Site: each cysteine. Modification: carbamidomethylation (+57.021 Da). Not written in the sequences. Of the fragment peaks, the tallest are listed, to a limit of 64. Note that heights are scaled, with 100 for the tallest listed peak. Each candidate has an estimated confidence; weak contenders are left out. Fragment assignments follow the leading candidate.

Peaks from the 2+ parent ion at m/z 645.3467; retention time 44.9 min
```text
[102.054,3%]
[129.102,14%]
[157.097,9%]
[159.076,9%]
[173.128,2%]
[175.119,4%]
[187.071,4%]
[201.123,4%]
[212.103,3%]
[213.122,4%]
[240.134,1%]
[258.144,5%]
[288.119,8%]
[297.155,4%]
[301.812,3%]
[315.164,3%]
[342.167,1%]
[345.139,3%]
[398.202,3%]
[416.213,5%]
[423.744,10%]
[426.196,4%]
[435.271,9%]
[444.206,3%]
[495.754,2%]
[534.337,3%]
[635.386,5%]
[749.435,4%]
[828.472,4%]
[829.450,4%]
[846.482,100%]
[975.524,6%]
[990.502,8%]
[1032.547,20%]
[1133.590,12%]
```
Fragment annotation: 175.119 y1, 435.271 y3, 534.337 y4, 635.386 y5, 749.435 y6, 846.482 y7, 423.744 y7^2+, 975.524 y8, 1032.547 y9, 1133.590 y10, 157.097 b2, 258.144 b3, 315.164 b4, 444.206 b5, 828.472 y7-H2O, 829.450 y7-NH3, 240.134 b3-H2O, 297.155 b4-H2O, 426.196 b5-H2O, 129.102 a2, 416.213 a5, 159.076 internal-TG, 173.128 internal-VT-CO, 187.071 internal-GE, 201.123 internal-VT, 212.103 internal-PN, 288.119 internal-TGE, 102.054 immonium E
Suggested sequence: GVTGEPNTVFLR
ID confidence: 99%
Next best: none found
Molecular formula: C57H92N16O18
Precursor error: +1.0 ppm
Cleavages seen: 9 of 11
Protein match: UBA domain-containing protein (SMACR_07551, A0A8S8ZZB0)
Protein positions: 625-636
Protein's organism: Sordaria macrospora
Measured neutral mass: 1288.679 Da
Order not shown by the fragments: G1-V2, F10-L11

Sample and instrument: The material is from Sordaria macrospora. Sample details: strain: R19027 (wild type); genotype: wild type; genome: PRJNA391581; material: mycelium; time: 7 days; medium: BMM liquid medium; method: trypsin digestion, pH 8. Proteins were proteolysed with trypsin.